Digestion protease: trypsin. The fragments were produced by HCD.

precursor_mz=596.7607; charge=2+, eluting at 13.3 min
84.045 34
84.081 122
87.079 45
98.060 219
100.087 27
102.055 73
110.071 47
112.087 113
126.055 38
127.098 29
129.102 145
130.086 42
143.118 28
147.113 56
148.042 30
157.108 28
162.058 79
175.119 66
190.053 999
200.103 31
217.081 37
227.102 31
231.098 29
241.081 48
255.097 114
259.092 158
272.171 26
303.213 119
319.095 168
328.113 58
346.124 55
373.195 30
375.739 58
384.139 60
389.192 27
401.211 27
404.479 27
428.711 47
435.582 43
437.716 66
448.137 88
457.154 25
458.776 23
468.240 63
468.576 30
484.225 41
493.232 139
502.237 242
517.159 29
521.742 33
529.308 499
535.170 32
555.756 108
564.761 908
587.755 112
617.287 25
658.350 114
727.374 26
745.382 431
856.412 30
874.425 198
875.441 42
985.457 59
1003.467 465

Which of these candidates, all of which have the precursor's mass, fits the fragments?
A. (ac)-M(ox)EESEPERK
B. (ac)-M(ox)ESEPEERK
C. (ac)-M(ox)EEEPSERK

Best fit: A

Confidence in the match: very strong, 99%
Peak identities:
147.113,y1 +K
303.213,y2 +R
529.308,y4 +PE
658.350,y5 +E
745.382,y6 +S
373.195,y6++
874.425,y7 +E
437.716,y7++
1003.467,y8 +E
502.237,y8++
190.053,b1 +(ac)-M(ox)
319.095,b2 +E
448.137,b3 +E
535.170,b4 +S
129.102,y1-H2O
130.086,y1-NH3
727.374,y6-H2O
856.412,y7-H2O
428.711,y7-H2O++
985.457,y8-H2O
493.232,y8-H2O++
255.097,b2-CH4SO
384.139,b3-CH4SO
517.159,b4-H2O
162.058,a1
564.761,precursor-CH4SO++
587.755,precursor-H2O++
217.081,int(ES)
227.102,int(EP)
231.098,int(EE-CO)
241.081,int(EE-H2O)
259.092,int(EE)
328.113,int(EES-H2O)
346.124,int(EES)
84.045,imm. E-H2O
84.081,imm. K-NH3
102.055,imm. E
112.087,imm. R-NH3